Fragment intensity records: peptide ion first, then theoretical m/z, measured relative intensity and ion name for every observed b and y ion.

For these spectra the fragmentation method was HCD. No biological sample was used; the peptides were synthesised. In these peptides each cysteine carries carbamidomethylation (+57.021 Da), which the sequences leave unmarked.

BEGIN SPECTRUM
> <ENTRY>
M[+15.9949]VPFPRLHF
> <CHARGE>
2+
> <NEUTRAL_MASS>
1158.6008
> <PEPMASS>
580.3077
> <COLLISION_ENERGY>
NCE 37
#Peak m/z;relative abundance;Ion
166.086;7;y1
247.111;7;b2
303.145;5;y2
335.195;2;y5^2
457.256;5;y7^2
572.330;2;y4
669.383;37;y5
816.452;11;y6
857.470;1;b7
913.504;100;y7
1012.573;3;y8
END SPECTRUM

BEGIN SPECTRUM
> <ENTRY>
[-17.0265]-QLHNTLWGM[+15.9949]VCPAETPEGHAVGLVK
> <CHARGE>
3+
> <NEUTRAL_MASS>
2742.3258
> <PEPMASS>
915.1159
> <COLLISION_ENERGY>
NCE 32
#Peak m/z;relative abundance;Ion
147.113;16;y1
246.181;15;y2
359.265;2;y3
362.182;23;b3
362.229;4;y7^2
390.740;6;y8^2
416.287;20;y4
438.722;5;b7^2
455.261;3;y9^2
467.233;21;b8^2
476.225;30;b4
503.788;44;y10^2
515.355;13;y5
540.750;31;b9^2
554.311;15;y11^2
577.273;55;b5
586.392;16;y6
590.284;6;b10^2
618.833;3;y12^2
654.351;5;y13^2
690.357;67;b6
702.878;26;y14^2
723.451;8;y7
780.473;23;y8
782.893;8;y15^2
876.436;35;b7
909.515;7;y9
933.458;64;b8
934.456;31;y18^2
1006.568;100;y10
1080.493;63;b9
1107.616;32;y11
1179.562;35;b10
1236.658;21;y12
1249.583;6;b23^2
1307.695;11;y13
1339.592;22;b11
1404.748;66;y14
1564.779;9;y15
END SPECTRUM

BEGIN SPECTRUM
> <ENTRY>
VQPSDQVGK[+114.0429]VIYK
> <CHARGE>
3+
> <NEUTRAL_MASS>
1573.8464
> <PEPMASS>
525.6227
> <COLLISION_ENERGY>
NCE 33
#Peak m/z;relative abundance;Ion
147.113;22;y1
228.134;59;b2
310.176;42;y2
382.737;3;y5^2
411.248;3;y6^2
423.260;19;y3
460.782;1;y7^2
522.329;16;y4
527.246;23;b5
582.325;4;y9^2
625.841;5;y10^2
655.305;7;b6
674.367;100;y11^2
764.466;11;y5
811.394;1;b8
821.488;79;y6
920.556;24;y7
1048.615;7;y8
1163.642;13;y9
1250.674;17;y10
END SPECTRUM

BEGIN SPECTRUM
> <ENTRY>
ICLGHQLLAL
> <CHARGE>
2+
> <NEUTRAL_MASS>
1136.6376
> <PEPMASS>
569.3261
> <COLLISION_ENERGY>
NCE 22
#Peak m/z;relative abundance;Ion
132.102;18;y1
203.139;76;y2
274.122;20;b2
316.223;12;y3
387.206;4;b3
411.718;23;b7^2
468.260;61;b8^2
503.779;84;b9^2
512.784;5;y9^2
581.286;5;b5
709.345;8;b6
751.446;8;y7
822.429;48;b7
864.530;25;y8
935.513;100;b8
1006.550;40;b9
1024.561;8;y9
END SPECTRUM

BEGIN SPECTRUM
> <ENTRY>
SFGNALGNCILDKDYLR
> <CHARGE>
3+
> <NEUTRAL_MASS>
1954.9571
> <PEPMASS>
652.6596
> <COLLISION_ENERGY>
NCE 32
#Peak m/z;relative abundance;Ion
175.119;14;y1
235.108;37;b2
288.203;3;y2
292.129;11;b3
347.698;2;y5^2
406.172;5;b4
451.266;25;y3
461.753;5;y7^2
477.209;10;b5
566.293;17;y4
590.293;2;b6
598.311;16;y9^2
647.315;2;b7
655.332;12;y10^2
683.843;98;y11^2
694.388;34;y5
740.385;71;y12^2
775.903;34;y13^2
809.415;31;y6
832.925;14;y14^2
861.436;100;y15^2
922.499;41;y7
1035.583;14;y8
1195.614;12;y9
1309.657;7;y10
1366.678;24;y11
END SPECTRUM

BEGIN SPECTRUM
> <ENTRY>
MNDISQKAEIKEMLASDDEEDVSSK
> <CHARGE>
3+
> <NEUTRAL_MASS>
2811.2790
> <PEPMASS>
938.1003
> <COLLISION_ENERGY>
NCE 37
#Peak m/z;relative abundance;Ion
147.113;15;y1
234.145;21;y2
246.091;22;b2
321.177;38;y3
361.118;100;b3
420.245;21;y4
474.202;7;b4
535.272;18;y5
561.234;5;b5
664.315;10;y6
694.348;14;b12^2
793.357;12;y7
888.424;9;b8
908.384;15;y8
1017.467;18;b9
1023.411;7;y9
1110.443;31;y10
1130.551;12;b10
1181.480;32;y11
1294.564;15;y12
1387.689;4;b12
1425.605;8;y13
END SPECTRUM

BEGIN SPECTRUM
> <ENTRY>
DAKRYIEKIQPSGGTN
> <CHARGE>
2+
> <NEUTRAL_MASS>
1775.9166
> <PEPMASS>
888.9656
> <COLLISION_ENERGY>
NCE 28
#Peak m/z;relative abundance;Ion
471.267;4;b4
532.236;100;y6
623.351;5;b10^2
660.295;21;y7
671.878;7;b11^2
715.394;14;b12^2
731.886;3;y13^2
743.904;7;b13^2
747.415;10;b6
772.415;13;b14^2
773.379;6;y8
822.939;45;b15^2
831.452;32;y15^2
876.457;13;b7
901.474;7;y9
1004.552;18;b8
1030.516;7;y10
1117.636;37;b9
1245.695;78;b10
END SPECTRUM

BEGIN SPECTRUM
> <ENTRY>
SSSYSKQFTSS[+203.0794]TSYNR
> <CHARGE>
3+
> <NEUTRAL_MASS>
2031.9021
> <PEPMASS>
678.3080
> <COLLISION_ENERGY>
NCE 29
#Peak m/z;relative abundance;Ion
175.071;1;b2
452.225;1;y3
512.199;1;b5
539.257;2;y4
640.294;3;b6
768.352;3;b7
915.421;100;b8
END SPECTRUM

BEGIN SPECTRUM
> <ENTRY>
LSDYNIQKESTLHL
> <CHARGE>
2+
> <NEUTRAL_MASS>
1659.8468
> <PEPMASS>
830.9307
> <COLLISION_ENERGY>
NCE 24
#Peak m/z;relative abundance;Ion
269.161;70;y2
316.150;10;b3
382.245;10;y3
570.325;20;y5
593.257;10;b5
673.359;40;y11^2
699.367;20;y6
706.341;20;b6
730.873;30;y12^2
765.383;100;b13^2
774.389;60;y13^2
827.462;20;y7
955.521;30;y8
1068.605;20;y9
1182.648;20;y10
1392.701;40;b12
END SPECTRUM

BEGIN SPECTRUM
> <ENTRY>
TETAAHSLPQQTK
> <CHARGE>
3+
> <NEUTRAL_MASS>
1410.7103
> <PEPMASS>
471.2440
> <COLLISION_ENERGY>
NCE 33
#Peak m/z;relative abundance;Ion
147.113;20;y1
231.098;60;b2
248.160;31;y2
301.169;17;y5^2
306.143;3;b6^2
332.145;3;b3
349.659;3;b7^2
376.219;18;y3
469.756;38;y8^2
504.278;7;y4
505.275;19;y9^2
518.757;2;b10^2
540.793;12;y10^2
591.317;57;y11^2
601.330;100;y5
611.278;1;b6
655.839;10;y12^2
698.310;3;b7
714.414;13;y6
801.446;31;y7
811.394;2;b8
938.505;9;y8
1009.543;3;y9
1036.506;1;b10
END SPECTRUM

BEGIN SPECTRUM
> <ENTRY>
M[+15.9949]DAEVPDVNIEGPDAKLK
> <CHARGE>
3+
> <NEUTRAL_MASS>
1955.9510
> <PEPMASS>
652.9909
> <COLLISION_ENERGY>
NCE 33
#Peak m/z;relative abundance;Ion
147.113;15;y1
260.197;14;y2
263.070;56;b2
334.107;39;b3
336.208;9;y6^2
364.719;7;y7^2
388.292;12;y3
459.329;30;y4
463.149;60;b4
485.782;6;y9^2
562.218;69;b5
574.356;4;y5
592.338;6;y11^2
649.851;2;y12^2
671.409;26;y6
698.378;50;y13^2
728.430;100;y7
747.912;9;y14^2
774.297;27;b7
857.473;87;y8
873.366;13;b8
970.557;28;y9
987.409;22;b9
1084.600;29;y10
1183.668;6;y11
1298.695;6;y12
1395.748;13;y13
END SPECTRUM

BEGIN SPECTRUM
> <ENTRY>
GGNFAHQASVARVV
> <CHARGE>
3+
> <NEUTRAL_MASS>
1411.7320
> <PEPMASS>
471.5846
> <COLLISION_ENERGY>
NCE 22
#Peak m/z;relative abundance;Ion
115.050;15;b2
222.650;2;y4^2
229.093;22;b3
272.184;10;y5^2
315.700;7;y6^2
356.662;2;b7^2
373.256;6;y3
376.162;9;b4
392.180;9;b8^2
415.248;2;y8^2
435.696;11;b9^2
444.293;78;y4
483.778;27;y9^2
485.230;3;b10^2
519.296;100;y10^2
543.361;44;y5
592.830;73;y11^2
598.800;2;b12^2
630.393;41;y6
648.334;3;b13^2
649.852;38;y12^2
678.363;1;y13^2
701.430;8;y7
712.316;2;b7
783.353;6;b8
829.489;6;y8
870.385;6;b9
END SPECTRUM